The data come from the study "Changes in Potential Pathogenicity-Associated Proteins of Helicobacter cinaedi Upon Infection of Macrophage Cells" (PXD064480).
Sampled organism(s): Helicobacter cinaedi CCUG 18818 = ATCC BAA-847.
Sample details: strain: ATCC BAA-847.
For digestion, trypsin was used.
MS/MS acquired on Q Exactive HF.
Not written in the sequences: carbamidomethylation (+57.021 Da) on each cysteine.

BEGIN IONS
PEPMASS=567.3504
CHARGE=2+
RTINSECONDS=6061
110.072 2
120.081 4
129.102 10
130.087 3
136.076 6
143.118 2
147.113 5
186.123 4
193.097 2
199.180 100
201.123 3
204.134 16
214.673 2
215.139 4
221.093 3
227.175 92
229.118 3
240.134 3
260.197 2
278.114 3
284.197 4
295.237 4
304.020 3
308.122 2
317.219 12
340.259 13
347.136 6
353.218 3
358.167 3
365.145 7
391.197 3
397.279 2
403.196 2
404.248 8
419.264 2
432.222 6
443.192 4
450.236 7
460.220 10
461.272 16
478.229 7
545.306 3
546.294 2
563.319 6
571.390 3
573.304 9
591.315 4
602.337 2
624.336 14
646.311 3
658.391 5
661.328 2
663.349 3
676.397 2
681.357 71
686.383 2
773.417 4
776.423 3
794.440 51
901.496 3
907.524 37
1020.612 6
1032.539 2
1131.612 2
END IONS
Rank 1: ILIIGYGSIGK
Conf.: 99%
Modified residues: none | Molecular formula: C54H92N12O14 | Theoretical neutral mass: 1132.6856 Da | Error: +0.6 ppm | Share of listed intensity explained: 79% | Bonds covered: 10 of 10 | From protein: N-acylneuraminate cytidylyltransferase (HCBAA847_0758, A0AAI8MMJ2) | Protein positions: 5-15 | Neutral mass: 1132.686 Da | Residues the ladder does not order: none
Ions assigned:
129.102,y1-H2O
130.087,y1-NH3
136.076,immonium Y
147.113,y1
186.123,y2-H2O
193.097,GY-CO internal
199.180,a2
201.123,SI internal
204.134,y2
221.093,GY internal
227.175,b2
278.114,GYG internal
284.197,IIG internal
308.122,YGS internal
317.219,y3
340.259,b3
365.145,GYGS internal
391.197,IGYG internal
397.279,LIIG internal
404.248,y4
461.272,y5
624.336,y6
663.349,y7-H2O
681.357,y7
776.423,y8-H2O
794.440,y8
907.524,y9
1020.612,y10